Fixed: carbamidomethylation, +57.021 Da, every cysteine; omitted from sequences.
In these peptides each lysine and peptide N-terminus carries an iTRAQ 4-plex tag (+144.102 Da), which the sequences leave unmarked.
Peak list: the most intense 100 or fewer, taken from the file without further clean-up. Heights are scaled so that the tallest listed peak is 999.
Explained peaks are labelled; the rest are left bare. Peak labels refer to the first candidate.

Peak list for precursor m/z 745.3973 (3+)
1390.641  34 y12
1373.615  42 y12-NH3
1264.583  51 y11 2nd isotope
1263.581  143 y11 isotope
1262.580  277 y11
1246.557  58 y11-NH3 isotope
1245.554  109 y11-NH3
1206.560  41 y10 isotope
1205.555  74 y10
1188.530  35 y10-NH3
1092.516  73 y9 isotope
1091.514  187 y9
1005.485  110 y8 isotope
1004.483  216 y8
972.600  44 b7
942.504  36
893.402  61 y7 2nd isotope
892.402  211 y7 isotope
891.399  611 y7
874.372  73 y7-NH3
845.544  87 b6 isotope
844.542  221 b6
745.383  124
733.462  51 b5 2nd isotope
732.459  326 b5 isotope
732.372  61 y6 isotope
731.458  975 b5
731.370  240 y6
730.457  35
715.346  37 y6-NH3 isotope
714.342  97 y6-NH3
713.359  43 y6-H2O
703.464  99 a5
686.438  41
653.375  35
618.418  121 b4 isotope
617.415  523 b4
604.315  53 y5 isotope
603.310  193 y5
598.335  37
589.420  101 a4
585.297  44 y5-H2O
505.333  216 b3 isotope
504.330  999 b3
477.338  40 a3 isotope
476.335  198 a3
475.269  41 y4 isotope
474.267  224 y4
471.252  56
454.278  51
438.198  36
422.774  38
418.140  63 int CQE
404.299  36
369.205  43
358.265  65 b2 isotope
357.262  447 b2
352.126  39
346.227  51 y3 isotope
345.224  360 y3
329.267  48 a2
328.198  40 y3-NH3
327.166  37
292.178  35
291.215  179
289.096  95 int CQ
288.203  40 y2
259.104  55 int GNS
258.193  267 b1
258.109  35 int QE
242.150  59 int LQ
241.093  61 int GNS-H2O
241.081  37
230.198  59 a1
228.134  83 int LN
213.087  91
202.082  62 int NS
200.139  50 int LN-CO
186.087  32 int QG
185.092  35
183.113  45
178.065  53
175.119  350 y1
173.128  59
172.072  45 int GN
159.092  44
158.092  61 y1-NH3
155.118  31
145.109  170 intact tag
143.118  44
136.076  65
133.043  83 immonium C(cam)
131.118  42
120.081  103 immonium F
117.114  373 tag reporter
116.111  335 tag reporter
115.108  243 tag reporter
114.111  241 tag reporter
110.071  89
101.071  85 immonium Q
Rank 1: LVFLNLQGNSLCQEEGIR
Match confidence: 99%
Also possible: none close
Chemical formula: C94[13C]3H160N27[15N]O30S | Theoretical neutral mass: 2233.1647 Da | Explained intensity: 89% | Bond coverage: 17 of 17 | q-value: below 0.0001 | From protein: Geranylgeranyl transferase type-2 subunit alpha (Rabggta, Q9JHK4) | Position in protein: 535-552 | Organism: Mus musculus | Order not fixed by the main ion series: none

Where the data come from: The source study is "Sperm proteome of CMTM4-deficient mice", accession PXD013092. The sample was taken from Mus musculus. Digested with trypsin. Data were collected on Q Exactive.